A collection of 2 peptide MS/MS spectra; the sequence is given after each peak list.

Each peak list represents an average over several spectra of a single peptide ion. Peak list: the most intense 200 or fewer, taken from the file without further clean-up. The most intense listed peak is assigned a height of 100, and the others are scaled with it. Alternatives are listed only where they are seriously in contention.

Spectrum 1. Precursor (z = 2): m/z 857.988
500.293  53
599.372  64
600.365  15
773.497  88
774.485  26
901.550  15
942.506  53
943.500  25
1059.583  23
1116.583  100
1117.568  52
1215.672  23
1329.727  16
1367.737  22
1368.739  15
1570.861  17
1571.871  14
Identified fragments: 500.29 = b4; 599.37 = b5; 600.37 = b5 13C; 942.51 = b9; 943.50 = b9 13C; 1059.58 = y10; 1116.58 = y11; 1117.57 = y11 13C; 1215.67 = y12; 1329.73 = y13; 1367.74 = b14; 1368.74 = b14 13C
Shortlist:
1) (itraq4)-LGANVGSAQGPTGLGK(itraq4) | strong, 90%
Formula: C68[13C]6H127N21[15N]2O23 | Explained intensity: 74% | Species: Arabidopsis thaliana

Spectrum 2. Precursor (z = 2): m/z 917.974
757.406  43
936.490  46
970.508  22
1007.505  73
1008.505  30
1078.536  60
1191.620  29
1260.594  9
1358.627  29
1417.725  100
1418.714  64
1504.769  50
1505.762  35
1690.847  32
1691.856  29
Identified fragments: 757.41 = b5; 936.49 = y6; 970.51 = b8; 1007.51 = y7; 1008.51 = y7 13C; 1078.54 = y8; 1191.62 = y9; 1358.63 = b11; 1417.73 = y11; 1418.71 = y11 13C; 1504.77 = y12; 1505.76 = y12 13C
Shortlist:
1) (itraq4)-WSPELAAAC(cam)EVWK(itraq4) | very strong, 99%
Formula: C79[13C]6H127N19[15N]2O22S | Explained intensity: 89% | Species: Arabidopsis thaliana

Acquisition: The biological source of the sample is Arabidopsis thaliana. Acquired with CID fragmentation.